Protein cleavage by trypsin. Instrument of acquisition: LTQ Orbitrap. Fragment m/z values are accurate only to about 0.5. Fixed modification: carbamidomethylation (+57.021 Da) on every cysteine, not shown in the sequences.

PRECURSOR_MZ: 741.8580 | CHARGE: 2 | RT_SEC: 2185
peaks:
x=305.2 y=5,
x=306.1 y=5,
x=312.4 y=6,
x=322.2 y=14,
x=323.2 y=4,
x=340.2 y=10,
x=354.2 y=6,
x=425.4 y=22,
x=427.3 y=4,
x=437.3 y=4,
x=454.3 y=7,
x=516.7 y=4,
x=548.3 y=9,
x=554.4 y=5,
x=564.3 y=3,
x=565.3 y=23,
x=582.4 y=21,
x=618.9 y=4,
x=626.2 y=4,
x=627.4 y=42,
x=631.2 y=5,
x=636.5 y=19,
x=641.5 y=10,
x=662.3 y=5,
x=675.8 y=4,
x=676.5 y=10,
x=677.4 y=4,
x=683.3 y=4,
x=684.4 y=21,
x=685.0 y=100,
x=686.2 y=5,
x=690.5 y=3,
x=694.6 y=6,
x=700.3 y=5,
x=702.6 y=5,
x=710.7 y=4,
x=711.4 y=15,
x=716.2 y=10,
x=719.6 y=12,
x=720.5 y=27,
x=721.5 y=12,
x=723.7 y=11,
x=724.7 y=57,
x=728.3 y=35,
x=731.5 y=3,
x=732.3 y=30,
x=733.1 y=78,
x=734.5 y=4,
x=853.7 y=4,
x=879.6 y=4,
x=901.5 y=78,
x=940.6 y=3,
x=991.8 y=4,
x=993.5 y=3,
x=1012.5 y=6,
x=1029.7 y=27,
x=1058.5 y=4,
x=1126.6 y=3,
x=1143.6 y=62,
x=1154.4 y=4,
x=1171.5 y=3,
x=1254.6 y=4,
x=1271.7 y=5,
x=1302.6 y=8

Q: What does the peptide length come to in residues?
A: It contains 12 residues.

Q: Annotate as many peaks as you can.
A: b3-H2O at 322.2 | b3 at 340.2 | y3 at 425.4 | b4-NH3 at 437.3 | b4 at 454.3 | b5-H2O at 564.3 | b5-NH3 at 565.3 | b5 at 582.4 | y10-H2O++ at 627.4 | y10++ at 636.5 | y5 at 641.5 | y11++ at 685.0 | y6-H2O at 720.5 | prec-H2O++ at 733.1 | y7 at 901.5 | y8-NH3 at 1012.5 | y8 at 1029.7 | b9 at 1058.5 | y9-NH3 at 1126.6 | y9 at 1143.6 | b10 at 1171.5 | y10-NH3 at 1254.6 | y10 at 1271.7 | b11 at 1302.6

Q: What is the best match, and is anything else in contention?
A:
1) NPQNQYPSELMR(+6) (very strong)

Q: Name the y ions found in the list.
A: y3, y5, y7, y8, y9, y10 and y11.